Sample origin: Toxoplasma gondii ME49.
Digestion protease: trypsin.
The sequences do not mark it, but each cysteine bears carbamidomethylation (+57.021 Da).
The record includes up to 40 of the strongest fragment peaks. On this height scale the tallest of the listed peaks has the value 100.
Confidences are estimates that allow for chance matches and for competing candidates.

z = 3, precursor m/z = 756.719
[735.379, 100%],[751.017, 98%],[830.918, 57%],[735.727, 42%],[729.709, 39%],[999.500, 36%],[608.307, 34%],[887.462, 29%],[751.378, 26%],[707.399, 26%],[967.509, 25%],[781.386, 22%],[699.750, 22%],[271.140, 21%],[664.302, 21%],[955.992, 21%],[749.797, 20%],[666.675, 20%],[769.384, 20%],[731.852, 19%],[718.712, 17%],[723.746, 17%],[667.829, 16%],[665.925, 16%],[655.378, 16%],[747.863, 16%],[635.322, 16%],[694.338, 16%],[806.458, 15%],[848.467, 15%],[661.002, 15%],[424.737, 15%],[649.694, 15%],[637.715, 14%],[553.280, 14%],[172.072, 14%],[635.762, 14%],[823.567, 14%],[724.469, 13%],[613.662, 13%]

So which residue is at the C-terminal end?
Arginine (R).

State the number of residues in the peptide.
20 residues.

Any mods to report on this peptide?
Yes. Reportable: oxidation on M15.

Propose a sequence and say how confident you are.
NGVSHLVVQNDQEGM[Oxidation]KEVLR
Probability correct: 0.99
Also possible: n/a

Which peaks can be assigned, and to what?
- y14++, 830.918
- y17++, 999.500
- y15++, 887.462
- y17-CH4SO++, 967.509
- y13++, 781.386
- b3, 271.140
- y16++, 955.992
- y17+++, 666.675
- y12++, 731.852
- y11++, 667.829
- b8, 806.458
- y7, 848.467
- y7++, 424.737
- b2, 172.072